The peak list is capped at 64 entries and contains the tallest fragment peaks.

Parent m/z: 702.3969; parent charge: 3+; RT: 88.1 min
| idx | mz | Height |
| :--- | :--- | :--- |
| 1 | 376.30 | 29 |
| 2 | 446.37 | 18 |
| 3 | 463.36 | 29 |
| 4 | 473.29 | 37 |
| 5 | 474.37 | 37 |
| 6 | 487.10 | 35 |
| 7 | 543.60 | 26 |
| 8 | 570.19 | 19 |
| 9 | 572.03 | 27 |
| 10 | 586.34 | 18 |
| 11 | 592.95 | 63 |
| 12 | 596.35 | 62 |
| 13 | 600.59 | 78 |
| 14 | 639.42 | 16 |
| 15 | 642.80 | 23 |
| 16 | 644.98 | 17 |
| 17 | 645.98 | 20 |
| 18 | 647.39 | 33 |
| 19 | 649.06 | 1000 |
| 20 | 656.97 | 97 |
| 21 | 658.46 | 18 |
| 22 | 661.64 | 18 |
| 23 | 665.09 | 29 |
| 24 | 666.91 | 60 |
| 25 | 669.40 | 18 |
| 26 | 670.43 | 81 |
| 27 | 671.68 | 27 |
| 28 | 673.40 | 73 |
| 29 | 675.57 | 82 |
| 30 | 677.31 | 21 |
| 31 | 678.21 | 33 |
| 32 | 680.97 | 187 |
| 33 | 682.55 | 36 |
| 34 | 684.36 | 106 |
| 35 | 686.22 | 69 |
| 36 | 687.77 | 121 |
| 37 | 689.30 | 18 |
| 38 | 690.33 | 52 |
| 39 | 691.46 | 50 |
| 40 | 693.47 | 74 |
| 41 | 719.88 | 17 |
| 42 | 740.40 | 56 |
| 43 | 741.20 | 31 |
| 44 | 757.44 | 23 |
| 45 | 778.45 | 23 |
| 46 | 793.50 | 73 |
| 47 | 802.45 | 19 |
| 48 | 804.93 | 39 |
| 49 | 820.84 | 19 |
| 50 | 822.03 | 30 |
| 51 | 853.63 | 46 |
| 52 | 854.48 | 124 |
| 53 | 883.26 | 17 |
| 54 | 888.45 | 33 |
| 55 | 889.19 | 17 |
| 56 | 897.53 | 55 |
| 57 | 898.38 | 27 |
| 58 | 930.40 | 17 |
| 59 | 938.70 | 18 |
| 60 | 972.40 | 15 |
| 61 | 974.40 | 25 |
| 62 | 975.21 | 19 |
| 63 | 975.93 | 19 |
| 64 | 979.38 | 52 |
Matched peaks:
- 376.30: y1
- 463.36: y2
- 793.50: y6
- 572.03: b9(2+)
- 656.97: b11(2+)
- 757.44: b14(2+)
- 822.03: b15(2+)
Top candidate: (tmt)-RDVPGFAIGGLSGGESK(tmt) - confident, 98%
Molecular formula: C87[13C]8H155N23[15N]2O28
Calculated monoisotopic mass: 2104.1682 Da
Error: +0.3 ppm
Cleavages seen: 5 of 16
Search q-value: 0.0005
Protein match: Queuine tRNA-ribosyltransferase catalytic subunit 1 (QTRT1, Q9BXR0)
Position in protein: 220-236
Taxon: Homo sapiens
Observed mass: 2104.169 Da

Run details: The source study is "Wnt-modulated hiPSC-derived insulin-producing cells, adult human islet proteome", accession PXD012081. Organism of origin: Homo sapiens. Sample conditions: run type: fraction series; material: hiPSC-derived pancreatic endocrine cells and adult pancreatic islets (mixed in TMT pool); extract: basic pH reversed-phase peptide fraction. enzyme=trypsin. Instrument: Orbitrap Fusion; fragmentation: CID. Fragment tolerance: 0.5 m/z.